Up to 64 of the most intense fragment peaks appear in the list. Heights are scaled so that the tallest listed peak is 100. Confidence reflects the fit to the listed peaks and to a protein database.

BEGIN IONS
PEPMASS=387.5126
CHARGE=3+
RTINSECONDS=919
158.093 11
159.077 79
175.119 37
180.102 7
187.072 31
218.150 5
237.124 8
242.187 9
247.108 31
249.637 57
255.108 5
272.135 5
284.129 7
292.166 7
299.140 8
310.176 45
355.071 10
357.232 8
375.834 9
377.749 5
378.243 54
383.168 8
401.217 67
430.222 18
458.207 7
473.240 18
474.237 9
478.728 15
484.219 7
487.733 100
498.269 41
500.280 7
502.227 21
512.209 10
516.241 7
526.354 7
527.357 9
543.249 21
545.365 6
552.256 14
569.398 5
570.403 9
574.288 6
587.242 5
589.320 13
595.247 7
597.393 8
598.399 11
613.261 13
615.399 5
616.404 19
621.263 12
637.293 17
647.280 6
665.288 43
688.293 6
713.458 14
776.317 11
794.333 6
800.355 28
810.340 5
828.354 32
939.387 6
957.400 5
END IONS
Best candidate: GEDRETYYK
Certainty: 0.99
Mods: none | Chemical formula: C50H73N13O19 | Theoretical neutral mass: 1159.5146 Da | Error: +1.2 ppm | Explained intensity: 35% | Protein: Adenosylhomocysteinase (ahcY, O67240) | Observed mass: 1159.516 Da | Order not shown by the fragments: R4-E5, Y8-K9
Annotated peaks:
  310.18 y2+
  473.24 y3+
  237.12 y3++
  574.29 y4+
  430.22 y6++
  487.73 y7++
  552.26 y8++
  187.07 b2+
  587.24 b5+
  688.29 b6+
  292.17 y2-H2O+
  478.73 y7-H2O++
  543.25 y8-H2O++
  159.08 a2+
  502.23 DRET internal

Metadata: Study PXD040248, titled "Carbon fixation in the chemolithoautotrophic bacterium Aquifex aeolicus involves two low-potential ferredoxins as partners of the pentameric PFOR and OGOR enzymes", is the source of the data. Taxonomy: Aquifex aeolicus. Digest: trypsin. MS/MS on Q Exactive, fragmentation by HCD.